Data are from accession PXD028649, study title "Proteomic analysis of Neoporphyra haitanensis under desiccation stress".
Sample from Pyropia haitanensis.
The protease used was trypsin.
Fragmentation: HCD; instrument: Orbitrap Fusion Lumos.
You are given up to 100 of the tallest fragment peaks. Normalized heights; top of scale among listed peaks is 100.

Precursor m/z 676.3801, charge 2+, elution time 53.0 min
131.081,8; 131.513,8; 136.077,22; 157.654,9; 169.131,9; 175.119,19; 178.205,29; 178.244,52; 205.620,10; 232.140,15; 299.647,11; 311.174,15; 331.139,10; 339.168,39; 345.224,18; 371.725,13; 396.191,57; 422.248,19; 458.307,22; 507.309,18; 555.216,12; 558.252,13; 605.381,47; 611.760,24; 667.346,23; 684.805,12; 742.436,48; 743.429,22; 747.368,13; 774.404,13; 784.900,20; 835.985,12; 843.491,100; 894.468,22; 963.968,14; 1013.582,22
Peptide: [Gln->pyro-Glu]-QNLGITHFIIGR
Confidence: confident
Mods: cyclisation to pyroglutamate on the N-terminus | Calculated mass: 1350.7408 Da | Precursor error: +3.6 ppm | Explained intensity: 54% | Bonds covered: 9 of 11
Peak labels:
175.119  y1+
232.140  y2+
311.174  a3+
339.168  b3+
345.224  y3+
371.725  y6++
396.191  b4+
422.248  y7++
458.307  y4+
605.381  y5+
742.436  y6+
747.368  b7+
843.491  y7+
1013.582  y9+